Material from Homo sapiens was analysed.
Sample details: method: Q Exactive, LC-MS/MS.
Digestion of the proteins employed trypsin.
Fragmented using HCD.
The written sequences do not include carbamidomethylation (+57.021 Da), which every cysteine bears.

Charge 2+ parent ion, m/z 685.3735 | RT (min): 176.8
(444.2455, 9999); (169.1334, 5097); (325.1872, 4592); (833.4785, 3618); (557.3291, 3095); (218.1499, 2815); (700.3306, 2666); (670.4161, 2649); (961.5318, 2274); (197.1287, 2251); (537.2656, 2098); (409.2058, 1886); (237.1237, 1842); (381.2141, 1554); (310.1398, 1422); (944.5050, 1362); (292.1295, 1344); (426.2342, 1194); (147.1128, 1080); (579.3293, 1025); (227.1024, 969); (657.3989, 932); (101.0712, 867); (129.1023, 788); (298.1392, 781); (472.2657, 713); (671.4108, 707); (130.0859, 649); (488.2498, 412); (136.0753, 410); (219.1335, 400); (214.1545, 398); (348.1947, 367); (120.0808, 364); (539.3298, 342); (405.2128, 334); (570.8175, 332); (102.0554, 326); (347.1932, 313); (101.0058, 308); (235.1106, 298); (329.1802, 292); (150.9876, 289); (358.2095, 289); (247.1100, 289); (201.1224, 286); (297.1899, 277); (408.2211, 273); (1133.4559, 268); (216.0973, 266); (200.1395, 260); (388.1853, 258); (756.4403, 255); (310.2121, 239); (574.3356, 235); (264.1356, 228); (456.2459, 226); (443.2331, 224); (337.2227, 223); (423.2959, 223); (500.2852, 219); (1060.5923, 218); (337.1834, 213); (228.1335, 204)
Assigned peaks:
101.07 → Q immonium
102.06 → E immonium
129.10 → y1-H2O+
130.09 → y1-NH3+
136.08 → Y immonium
147.11 → y1+
169.13 → PV-CO internal
197.13 → PV internal
200.14 → y2-H2O+
201.12 → y2-NH3+
218.15 → y2+
227.10 → PE internal
228.13 → VQ internal
292.13 → b3-H2O+
298.14 → PEA internal
310.14 → b3+
325.19 → PVQ internal
329.18 → y3-H2O+
347.19 → y3+
381.21 → a4+
405.21 → QYL internal
409.21 → b4+
426.23 → y4-H2O+
444.25 → y4+
472.27 → y8-H2O++
488.25 → PVQY internal
537.27 → b5+
557.33 → y5+
570.82 → y10-NH3++
579.33 → y10++
670.42 → y6+
700.33 → b6+
833.48 → y7+
944.51 → y8-NH3+
961.53 → y8+
1060.59 → y9+
What it could be:
* [Gln->pyro-Glu]-QTPVQYLLPEAK | almost certain, 99%
Formula: C64H100N14O19
Precursor mass error: +2.6 ppm
Cleavages seen: 10 of 11
Precursor neutral mass: 1368.732 Da
Order not shown by the fragments: Q1-T2